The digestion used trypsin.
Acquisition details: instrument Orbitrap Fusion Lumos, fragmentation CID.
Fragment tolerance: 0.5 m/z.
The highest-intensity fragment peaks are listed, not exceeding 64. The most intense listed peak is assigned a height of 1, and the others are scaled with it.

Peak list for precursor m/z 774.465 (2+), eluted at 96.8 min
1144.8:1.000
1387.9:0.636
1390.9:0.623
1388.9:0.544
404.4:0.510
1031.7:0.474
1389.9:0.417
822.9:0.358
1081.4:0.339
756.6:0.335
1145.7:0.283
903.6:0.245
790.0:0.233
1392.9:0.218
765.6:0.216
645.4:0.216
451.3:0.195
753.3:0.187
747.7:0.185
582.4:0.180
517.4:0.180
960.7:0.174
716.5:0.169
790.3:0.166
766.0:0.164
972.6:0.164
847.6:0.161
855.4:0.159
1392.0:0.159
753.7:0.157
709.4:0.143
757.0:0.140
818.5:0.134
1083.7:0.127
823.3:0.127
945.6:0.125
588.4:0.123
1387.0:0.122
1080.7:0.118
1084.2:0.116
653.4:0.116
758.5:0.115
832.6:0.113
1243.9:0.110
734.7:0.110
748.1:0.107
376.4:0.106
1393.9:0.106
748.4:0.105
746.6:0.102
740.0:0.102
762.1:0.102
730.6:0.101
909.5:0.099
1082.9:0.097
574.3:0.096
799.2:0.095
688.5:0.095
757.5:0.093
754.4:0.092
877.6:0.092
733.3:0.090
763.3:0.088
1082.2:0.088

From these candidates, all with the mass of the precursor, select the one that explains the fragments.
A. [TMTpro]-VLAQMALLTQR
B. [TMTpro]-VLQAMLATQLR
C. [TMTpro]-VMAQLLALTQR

The answer is B.

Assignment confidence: 0.99
Fragment annotation: y10 1144.8, b1 404.4, y9 1031.7, y10 iso1 1145.7, y8 903.6, precursor-H2O++ 765.6, b3 645.4, y4 or b2 517.4, b6 960.7, b4 716.5, b5 847.6, y5 588.4, y7 832.6, a1 376.4, a4 688.5